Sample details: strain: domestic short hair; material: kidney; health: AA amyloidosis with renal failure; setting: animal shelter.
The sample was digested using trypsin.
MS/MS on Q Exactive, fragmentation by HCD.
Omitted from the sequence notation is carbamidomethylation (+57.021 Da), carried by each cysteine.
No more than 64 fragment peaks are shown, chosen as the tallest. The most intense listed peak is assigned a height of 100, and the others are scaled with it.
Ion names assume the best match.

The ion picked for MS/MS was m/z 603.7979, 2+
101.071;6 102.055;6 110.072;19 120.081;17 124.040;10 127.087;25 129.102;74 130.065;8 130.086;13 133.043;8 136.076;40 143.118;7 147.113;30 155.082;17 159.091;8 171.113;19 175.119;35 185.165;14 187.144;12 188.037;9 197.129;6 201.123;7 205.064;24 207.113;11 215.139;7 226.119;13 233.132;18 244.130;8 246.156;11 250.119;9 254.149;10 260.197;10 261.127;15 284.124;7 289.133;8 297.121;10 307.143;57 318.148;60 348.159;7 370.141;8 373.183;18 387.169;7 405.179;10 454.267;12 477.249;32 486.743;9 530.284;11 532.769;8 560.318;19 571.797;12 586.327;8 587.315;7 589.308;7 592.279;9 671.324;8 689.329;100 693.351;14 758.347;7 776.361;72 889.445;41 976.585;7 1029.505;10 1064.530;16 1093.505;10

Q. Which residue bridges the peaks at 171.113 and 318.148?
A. Measured gap 147.035 versus residue mass 147.035: a match to methionine (M) with oxidation.

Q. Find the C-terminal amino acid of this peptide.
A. K, lysine.

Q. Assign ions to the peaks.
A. y1 = 147.11, y2 = 307.14, y4 = 477.25, y5 = 592.28, y6 = 689.33, y7 = 776.36, y8 = 889.45, y10 = 1093.51, b2 = 171.11, b3 = 318.15, y1-H2O = 129.10, y1-NH3 = 130.09, y2-H2O = 289.13, y6-H2O = 671.32, y7-H2O = 758.35, y10-CH4SO = 1029.51, b3-CH4SO = 254.15, b5-CH4SO = 454.27, a2 = 143.12, parent-CH4SO(2+) = 571.80, internal-LS = 201.12, internal-GM[Oxidation] = 205.06, internal-M[Oxidation]L-CO = 233.13, internal-M[Oxidation]L = 261.13, internal-M[Oxidation]LS = 348.16, internal-GM[Oxidation]LS = 405.18, imm. C(cam) = 133.04

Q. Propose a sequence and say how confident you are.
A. LGM[Oxidation]LSPDGICK, 0.99